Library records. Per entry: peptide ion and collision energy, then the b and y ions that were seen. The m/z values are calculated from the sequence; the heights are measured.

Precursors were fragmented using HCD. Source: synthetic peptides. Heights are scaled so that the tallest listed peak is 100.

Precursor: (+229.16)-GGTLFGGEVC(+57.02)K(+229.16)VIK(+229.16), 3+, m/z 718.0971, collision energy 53
287.192 32 b1
344.213 42 b2
376.276 84 y1
445.261 100 b3
489.360 40 y2
558.345 59 b4
588.428 9 y3
705.413 20 b5
762.435 16 b6
819.456 17 b7
832.466 4 b12++
948.499 17 b8
1047.567 3 b9
1207.598 4 b10

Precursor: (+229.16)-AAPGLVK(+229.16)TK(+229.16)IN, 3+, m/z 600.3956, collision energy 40
133.061 3 y1
301.207 90 b1
302.205 9 y3++
372.244 100 b2
469.297 4 b3
526.319 14 b4
531.358 7 y5++
548.368 18 b7++
580.892 7 y6++
598.892 9 b8++
603.403 13 y3
637.434 5 y7++
639.403 18 b5
665.945 5 y8++
704.450 18 y4
714.471 55 y9++
738.471 11 b6
749.990 19 y10++
1061.708 5 y5
1160.777 2 y6
1330.882 2 y8

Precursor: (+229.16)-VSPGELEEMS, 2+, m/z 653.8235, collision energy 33
106.050 3 y1
237.090 17 y2
329.239 11 b1
366.133 1 y3
416.271 23 b2
570.345 7 b4
699.387 100 b5
812.472 48 b6
941.514 40 b7
1070.557 48 b8

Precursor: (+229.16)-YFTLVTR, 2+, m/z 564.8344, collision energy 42
175.119 100 y1
276.167 14 y2
375.235 8 y3
393.234 41 b1
488.319 8 y4
540.302 34 b2
589.367 10 y5
641.350 80 b3
736.435 30 y6
754.434 47 b4
853.502 11 b5

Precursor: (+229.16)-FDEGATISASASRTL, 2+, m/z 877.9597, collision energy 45
132.102 5 y1
233.150 16 y2
377.239 36 b1
389.251 8 y3
476.283 6 y4
492.266 100 b2
547.320 7 y5
621.308 33 b3
634.352 7 y6
678.330 55 b4
705.389 7 y7
749.367 69 b5
792.421 12 y8
850.414 56 b6
905.505 6 y9
963.498 10 b7
1006.553 4 y10
1050.531 11 b8
1134.611 10 y12
1263.654 12 y13

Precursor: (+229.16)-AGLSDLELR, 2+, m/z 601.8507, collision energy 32
175.119 38 y1
288.203 100 y2
301.207 13 b1
358.229 5 b2
417.246 2 y3
471.313 11 b3
530.330 75 y4
558.345 6 b4
645.357 2 y5
673.372 100 b5
732.389 7 y6
786.456 23 b6
845.473 3 y7
902.494 16 y8
915.498 92 b7
1028.583 16 b8

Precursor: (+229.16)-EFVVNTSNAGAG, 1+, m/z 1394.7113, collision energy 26
359.213 11 b1
506.281 19 b2
605.350 62 b3
691.301 2 y8
704.418 87 b4
818.461 55 b5
919.509 59 b6
1006.541 39 b7
1036.506 4 y11
1120.584 54 b8
1191.621 100 b9
1248.642 41 b10
1319.679 75 b11

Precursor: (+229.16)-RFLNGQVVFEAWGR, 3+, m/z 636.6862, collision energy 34
175.119 30 y1
409.248 10 b5++
418.220 10 y3
473.277 100 b6++
489.257 50 y4
522.811 90 b7++
572.345 70 b8++
618.299 30 y5
645.880 30 b9++
710.401 50 b10++
745.919 30 b11++
765.368 90 y6
864.436 60 y7
867.470 10 b13++
945.547 20 b6
963.505 20 y8